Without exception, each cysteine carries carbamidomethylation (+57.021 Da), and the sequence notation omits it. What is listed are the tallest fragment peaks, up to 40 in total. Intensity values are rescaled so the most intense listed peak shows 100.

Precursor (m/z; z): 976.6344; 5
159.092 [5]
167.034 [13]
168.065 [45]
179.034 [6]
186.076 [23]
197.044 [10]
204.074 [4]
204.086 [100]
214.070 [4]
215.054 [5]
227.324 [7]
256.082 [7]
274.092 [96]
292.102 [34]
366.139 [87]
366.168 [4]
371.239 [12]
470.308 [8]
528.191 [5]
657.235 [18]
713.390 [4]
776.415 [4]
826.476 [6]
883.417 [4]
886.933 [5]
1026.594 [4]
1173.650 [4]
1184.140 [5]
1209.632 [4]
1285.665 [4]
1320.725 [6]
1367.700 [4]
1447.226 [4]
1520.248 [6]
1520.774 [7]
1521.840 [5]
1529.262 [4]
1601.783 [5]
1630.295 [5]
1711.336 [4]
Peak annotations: none made
Best hit: not identified

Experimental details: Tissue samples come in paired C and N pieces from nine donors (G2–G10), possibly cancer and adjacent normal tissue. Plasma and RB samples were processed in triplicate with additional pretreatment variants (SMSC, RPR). The sample: material: plasma. For digestion, trypsin was used. The data were collected using HCD fragmentation.